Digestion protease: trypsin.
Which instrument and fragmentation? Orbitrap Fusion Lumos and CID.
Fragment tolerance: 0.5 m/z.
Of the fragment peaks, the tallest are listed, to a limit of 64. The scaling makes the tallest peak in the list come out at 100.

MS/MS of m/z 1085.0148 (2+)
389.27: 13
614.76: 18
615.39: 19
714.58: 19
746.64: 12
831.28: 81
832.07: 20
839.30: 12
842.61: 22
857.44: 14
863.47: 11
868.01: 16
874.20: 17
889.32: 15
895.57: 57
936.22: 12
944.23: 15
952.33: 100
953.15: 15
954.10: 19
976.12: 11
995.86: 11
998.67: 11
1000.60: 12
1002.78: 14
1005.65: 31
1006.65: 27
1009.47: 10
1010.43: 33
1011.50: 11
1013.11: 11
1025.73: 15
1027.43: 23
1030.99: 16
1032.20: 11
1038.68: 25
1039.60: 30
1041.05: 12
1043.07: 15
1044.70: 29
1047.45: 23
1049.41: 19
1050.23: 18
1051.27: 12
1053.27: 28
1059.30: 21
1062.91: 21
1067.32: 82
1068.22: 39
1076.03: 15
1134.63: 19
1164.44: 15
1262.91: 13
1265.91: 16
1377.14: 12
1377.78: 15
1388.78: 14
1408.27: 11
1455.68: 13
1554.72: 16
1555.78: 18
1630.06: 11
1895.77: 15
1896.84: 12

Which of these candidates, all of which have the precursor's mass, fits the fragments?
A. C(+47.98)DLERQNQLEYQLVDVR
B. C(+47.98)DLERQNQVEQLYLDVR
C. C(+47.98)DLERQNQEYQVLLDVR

C, that is, C(+47.98)DLERQNQEYQVLLDVR.

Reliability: fairly confident, 90%
Ions assigned: y3 at 389.27, y5 at 615.39, y6 at 714.58, y13++ at 831.28, y7 at 842.61, b7-H2O at 889.32, y14++ at 895.57, y15++ at 952.33, y8 at 1005.65, precursor-H2O++ at 1076.03, y9 at 1134.63, b9 at 1164.44, b11 at 1455.68, b12 at 1554.72, b12 iso1 at 1555.78, b15 at 1895.77, b15 iso1 at 1896.84